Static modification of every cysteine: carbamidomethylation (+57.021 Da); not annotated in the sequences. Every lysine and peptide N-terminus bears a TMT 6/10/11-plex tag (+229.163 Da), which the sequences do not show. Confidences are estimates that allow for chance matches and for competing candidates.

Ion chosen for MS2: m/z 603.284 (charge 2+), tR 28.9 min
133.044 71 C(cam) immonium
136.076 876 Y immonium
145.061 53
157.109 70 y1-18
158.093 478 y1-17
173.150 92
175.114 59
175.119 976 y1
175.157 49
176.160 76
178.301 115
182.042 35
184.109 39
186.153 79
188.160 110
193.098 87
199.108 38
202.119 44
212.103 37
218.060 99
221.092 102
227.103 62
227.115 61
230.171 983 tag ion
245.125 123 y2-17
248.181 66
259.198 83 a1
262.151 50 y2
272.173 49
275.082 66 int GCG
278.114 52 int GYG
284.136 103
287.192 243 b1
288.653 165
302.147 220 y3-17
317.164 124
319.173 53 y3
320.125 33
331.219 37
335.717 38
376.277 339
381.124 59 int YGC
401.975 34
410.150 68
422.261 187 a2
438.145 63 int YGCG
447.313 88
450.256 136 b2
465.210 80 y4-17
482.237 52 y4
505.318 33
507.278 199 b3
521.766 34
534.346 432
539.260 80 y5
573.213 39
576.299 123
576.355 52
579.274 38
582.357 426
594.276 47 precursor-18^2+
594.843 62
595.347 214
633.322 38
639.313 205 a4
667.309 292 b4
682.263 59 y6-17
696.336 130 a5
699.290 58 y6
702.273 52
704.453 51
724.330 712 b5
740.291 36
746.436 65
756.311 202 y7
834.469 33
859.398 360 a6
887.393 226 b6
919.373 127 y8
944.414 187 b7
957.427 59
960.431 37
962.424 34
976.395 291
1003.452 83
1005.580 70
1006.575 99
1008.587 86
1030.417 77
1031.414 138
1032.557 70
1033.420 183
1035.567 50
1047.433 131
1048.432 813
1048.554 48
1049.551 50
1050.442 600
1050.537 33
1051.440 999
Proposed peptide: GYGCGYGSR - 0.99
Mods: only the fixed ones
Molecular formula: C48[13C]4H77N14[15N]O16S
Backbone bonds with an ion: 8 of 8
Precursor neutral mass: 1204.553 Da
Stretches of unproven order: none

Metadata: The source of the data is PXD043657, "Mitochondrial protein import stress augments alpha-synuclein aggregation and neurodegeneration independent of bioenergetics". Source species: Mus musculus. Mouse model of Parkinson disease expressing A53T alpha-synuclein was compared with the same model carrying a mild mitochondrial protein import clogger (Ant1 mutant). Detergent-insoluble fractions of spinal cord were analysed by TMT proteomics to find co-aggregating mitochondrial proteins. The enzyme used for digestion was trypsin. MS used: Orbitrap Fusion Lumos.